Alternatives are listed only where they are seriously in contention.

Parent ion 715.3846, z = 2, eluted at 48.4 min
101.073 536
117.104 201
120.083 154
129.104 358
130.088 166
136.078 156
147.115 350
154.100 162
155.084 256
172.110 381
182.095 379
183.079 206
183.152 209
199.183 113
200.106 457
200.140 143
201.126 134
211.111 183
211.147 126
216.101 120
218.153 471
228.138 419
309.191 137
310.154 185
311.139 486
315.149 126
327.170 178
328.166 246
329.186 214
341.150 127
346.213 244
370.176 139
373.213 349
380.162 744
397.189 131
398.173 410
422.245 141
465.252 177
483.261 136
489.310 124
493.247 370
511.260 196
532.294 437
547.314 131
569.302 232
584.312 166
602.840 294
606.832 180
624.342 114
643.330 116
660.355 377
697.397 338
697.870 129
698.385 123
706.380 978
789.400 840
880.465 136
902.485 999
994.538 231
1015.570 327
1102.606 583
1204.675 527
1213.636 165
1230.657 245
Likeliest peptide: QAQSLLEQWQAK - almost certain, 99%
Formula: C63H100N18O20
Monoisotopic mass: 1428.7361 Da
Precursor error: +12.9 ppm
Intensity explained: 63%
Organism: Brochothrix thermosphacta
Observed mass: 1428.755 Da
Order taken from the database: Q1-A2
Identified fragments:
a1: 101.073
y1-H2O: 129.104
y1-NH3: 130.088
y1: 147.115
a2: 172.110
b2-H2O: 182.095
b2-NH3: 183.079
b2: 200.106
y2-H2O: 200.140
y2-NH3: 201.126
int QS: 216.101
y2: 218.153
b3-H2O: 310.154
b3-NH3: 311.139
int QW: 315.149
b3: 328.166
y3-NH3: 329.186
y3: 346.213
b4-H2O: 397.189
b4-NH3: 398.173
b5-NH3: 511.260
y4: 532.294
y10-H2O²⁺: 606.832
b6-NH3: 624.342
y5-NH3: 643.330
y5: 660.355
precursor-H2O²⁺: 706.380
y6: 789.400
b8-H2O: 880.465
y7: 902.485
y8: 1015.570
y9: 1102.606
y10-NH3: 1213.636
y10: 1230.657

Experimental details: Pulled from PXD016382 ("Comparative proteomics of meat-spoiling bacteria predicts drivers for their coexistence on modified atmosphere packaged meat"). The sample: material: bacterial cells; medium: meat simulation medium; time: exponential growth phase. Proteins were cut into peptides with trypsin. Instrument: Q Exactive HF-X; fragmentation: HCD.